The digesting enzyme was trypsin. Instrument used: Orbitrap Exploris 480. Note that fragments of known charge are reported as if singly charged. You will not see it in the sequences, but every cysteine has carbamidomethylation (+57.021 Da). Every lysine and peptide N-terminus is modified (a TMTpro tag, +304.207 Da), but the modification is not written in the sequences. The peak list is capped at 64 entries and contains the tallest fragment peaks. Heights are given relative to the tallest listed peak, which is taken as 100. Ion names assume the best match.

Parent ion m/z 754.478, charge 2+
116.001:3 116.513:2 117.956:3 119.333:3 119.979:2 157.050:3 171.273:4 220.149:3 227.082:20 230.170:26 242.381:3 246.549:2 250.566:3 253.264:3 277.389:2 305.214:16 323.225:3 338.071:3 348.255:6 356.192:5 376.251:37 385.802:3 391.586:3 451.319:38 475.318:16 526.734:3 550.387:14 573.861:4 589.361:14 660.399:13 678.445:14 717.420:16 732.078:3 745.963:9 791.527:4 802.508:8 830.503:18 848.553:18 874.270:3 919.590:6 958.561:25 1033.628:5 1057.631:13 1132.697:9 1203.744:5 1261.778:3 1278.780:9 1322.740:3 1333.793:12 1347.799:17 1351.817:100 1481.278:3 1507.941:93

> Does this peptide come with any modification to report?
None to report.

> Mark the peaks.
y1 +K (451.319), y2 +V (550.387), y3 +Q (678.445), y4 +L (791.527), y5 +G (848.553), y6 +A (919.590), y7 +N (1033.628), y8 +V (1132.697), b1 +A (376.251), b2 +V (475.318), b3 +N (589.361), b4 +A (660.399), b5 +G (717.420), b6 +L (830.503), b7 +Q (958.561), b8 +V (1057.631), a1 (348.255), a6 (802.508), precursor-NH3++ (745.963), precursor (1507.941), int. NAGL (356.192), tag ion (305.214)

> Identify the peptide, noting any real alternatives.
AVNAGLQVK, 0.99